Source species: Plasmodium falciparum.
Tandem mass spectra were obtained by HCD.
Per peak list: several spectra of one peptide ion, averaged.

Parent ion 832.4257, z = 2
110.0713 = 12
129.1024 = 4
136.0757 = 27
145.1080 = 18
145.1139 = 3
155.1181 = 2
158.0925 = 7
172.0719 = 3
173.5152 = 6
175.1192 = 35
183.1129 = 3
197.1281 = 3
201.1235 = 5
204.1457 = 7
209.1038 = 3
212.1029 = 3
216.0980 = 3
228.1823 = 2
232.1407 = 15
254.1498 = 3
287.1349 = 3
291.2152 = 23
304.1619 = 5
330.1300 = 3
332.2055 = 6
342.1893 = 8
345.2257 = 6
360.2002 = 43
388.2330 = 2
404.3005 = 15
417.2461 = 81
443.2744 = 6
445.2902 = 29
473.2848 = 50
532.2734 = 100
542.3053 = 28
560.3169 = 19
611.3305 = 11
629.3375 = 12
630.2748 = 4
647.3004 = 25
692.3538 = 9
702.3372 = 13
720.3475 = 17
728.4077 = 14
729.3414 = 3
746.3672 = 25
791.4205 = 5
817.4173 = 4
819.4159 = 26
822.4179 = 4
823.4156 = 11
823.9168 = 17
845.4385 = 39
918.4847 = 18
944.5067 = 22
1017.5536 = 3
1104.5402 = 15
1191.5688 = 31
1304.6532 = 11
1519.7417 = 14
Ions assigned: y4+ at 532.2734; y3+ at 417.2461; b3+ at 473.2848; b2+ at 360.2002; y7+ at 845.4385; y1+ at 175.1192; y10+ at 1191.5688; a3+ at 445.2902; b4-H2O+ at 542.3053; b6+ at 819.4159; y5+ at 647.3004; y6+ at 746.3672; y8+ at 944.5067; b4+ at 560.3169; intact tag at 145.1080; b7+ at 918.4847; b5+ at 720.3475; precursor-NH3++ at 823.9168; b1+ at 232.1407; y9+ at 1104.5402; b5-H2O+ at 702.3372; precursor-H2O++ at 823.4156; y11+ at 1304.6532; a5+ at 692.3538; b2-H2O+ at 342.1893; y1-NH3+ at 158.0925; a1+ at 204.1457; a2+ at 332.2055; y2+ at 304.1619; a6+ at 791.4205; int. LS at 201.1235; y5-NH3+ at 630.2748; int. VDD at 330.1300; y2-NH3+ at 287.1349; b8+ at 1017.5536; y6-NH3+ at 729.3414; int. LS-H2O at 183.1129
Plausible peptides:
* (+144.10)-SQLSC(+57.02)VVVDDIER, 99%
Modified residues: an iTRAQ 4-plex tag on the N-terminus and carbamidomethylation on C5
Formula: C66[13C]3H118N19[15N]O25S
Calculated monoisotopic mass: 1662.8369 Da
Stretches of unproven order: none